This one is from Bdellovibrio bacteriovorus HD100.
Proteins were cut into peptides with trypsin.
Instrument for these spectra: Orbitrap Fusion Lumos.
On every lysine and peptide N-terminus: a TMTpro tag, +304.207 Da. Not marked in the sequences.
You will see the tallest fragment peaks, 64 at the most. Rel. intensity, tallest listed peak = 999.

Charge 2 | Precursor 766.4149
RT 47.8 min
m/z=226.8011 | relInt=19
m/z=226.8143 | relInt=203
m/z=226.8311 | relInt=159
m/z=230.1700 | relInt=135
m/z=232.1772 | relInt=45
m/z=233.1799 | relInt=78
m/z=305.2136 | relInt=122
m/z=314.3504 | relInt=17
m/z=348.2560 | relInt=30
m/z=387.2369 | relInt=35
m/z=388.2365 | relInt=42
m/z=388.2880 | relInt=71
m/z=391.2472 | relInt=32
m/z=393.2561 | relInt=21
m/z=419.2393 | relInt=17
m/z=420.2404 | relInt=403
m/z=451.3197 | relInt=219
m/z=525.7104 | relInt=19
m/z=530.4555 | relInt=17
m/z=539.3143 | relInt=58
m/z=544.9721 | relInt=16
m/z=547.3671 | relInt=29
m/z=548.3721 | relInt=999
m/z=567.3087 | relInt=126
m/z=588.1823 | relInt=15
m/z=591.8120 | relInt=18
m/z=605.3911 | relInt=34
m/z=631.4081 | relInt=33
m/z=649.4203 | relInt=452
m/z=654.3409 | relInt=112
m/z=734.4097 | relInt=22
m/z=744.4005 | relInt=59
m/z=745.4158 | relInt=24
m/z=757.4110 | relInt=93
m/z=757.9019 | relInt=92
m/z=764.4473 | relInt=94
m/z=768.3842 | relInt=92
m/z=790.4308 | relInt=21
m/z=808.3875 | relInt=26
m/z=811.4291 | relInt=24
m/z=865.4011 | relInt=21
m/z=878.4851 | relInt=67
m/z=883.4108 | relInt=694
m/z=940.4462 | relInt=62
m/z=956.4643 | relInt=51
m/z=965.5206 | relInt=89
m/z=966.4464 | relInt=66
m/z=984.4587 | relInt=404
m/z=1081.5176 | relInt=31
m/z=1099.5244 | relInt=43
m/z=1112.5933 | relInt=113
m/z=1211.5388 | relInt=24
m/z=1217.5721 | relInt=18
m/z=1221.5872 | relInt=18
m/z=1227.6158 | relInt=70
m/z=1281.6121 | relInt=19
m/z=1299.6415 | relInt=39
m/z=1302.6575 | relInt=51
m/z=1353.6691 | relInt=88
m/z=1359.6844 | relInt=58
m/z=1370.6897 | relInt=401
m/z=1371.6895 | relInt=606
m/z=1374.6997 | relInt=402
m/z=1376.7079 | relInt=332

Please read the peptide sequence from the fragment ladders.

The precursor ion (m/z 766.4149, charge 2+) has a neutral mass of 1530.815 Da.

y fragments, read from the C-terminus, starting with one water and one proton (19.018):
y1 451.3197: +432.3019 = K(+304.21)
y2 548.3721: +97.0524 = P
y3 649.4203: +101.0482 = T
y4 764.4473: +115.0270 = D
y5 878.4851: +114.0378 = N
y6 965.5206: +87.0355 = S
y7 1112.5933: +147.0727 = F
Subtracting the last y ion from MH+: 419.23 = D with the terminal +304.21

The b series is read from the N-terminus and starts from a proton (1.007):
b1 420.2404: +419.2331 = D with the terminal +304.21
b2 567.3087: +147.0683 = F
b3 654.3409: +87.0322 = S
b4 768.3842: +114.0433 = N
b5 883.4108: +115.0266 = D
b6 984.4587: +101.0479 = T
b7 1081.5176: +97.0589 = P
What remains between the final b ion and the whole peptide (MH+, less water)? 432.29 = K(+304.21)

The match is DFSNDTPK (calculated mass 1530.818 Da).

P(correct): 99%
Explained peaks:
451.3197,y1
548.3721,y2
649.4203,y3
764.4473,y4
878.4851,y5
965.5206,y6
1112.5933,y7
420.2404,b1
567.3087,b2
654.3409,b3
768.3842,b4
883.4108,b5
984.4587,b6
1081.5176,b7
631.4081,y3-H2O
865.4011,b5-H2O
966.4464,b6-H2O
539.3143,a2
956.4643,a6
757.4110,parent-H2O++
757.9019,parent-NH3++
305.2136,intact tag